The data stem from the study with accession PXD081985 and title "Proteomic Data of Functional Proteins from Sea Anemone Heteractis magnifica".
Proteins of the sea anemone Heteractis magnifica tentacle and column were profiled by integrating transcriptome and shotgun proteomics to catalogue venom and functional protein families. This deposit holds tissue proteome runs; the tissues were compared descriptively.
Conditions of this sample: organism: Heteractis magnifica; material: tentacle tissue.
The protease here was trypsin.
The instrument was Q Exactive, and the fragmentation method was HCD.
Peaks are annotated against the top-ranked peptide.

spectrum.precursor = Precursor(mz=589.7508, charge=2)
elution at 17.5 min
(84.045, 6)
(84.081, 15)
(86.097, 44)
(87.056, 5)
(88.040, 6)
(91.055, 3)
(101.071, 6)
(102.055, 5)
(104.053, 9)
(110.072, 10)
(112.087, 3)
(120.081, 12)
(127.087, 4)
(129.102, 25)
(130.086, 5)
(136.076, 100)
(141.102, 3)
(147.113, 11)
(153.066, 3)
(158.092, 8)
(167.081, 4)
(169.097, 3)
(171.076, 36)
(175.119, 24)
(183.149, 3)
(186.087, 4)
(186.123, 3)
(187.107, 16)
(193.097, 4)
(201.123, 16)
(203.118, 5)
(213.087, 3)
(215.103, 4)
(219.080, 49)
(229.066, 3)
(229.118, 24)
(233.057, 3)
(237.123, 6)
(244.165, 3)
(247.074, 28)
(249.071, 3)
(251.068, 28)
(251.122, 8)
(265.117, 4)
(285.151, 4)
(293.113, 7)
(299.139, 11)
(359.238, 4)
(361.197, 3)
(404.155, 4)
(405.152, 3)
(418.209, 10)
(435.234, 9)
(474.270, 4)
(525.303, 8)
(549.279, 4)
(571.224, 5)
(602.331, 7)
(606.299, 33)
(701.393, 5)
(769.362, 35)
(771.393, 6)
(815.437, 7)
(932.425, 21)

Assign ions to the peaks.
136.076 immonium Y | 219.080 a2 | 769.362 y6 | 606.299 y5 | 247.074 b2 | 175.119 y1 | 932.425 y7 | 418.209 y3-NH3 | 435.234 y3 | 104.053 immonium M | 158.092 y1-NH3 | 88.040 a1 | 87.056 immonium N | 549.279 y4 | 112.087 immonium R-NH3 | 229.066 b2-H2O

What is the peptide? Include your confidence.
#1 DMYYGNPYR (99%)

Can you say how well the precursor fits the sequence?
theoretical_mz=589.7504; error=+0.7 ppm.

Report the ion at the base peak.
The annotation at m/z 136.076 is immonium Y, which stands for the immonium ion of tyrosine.

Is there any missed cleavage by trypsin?
The peptide contains none.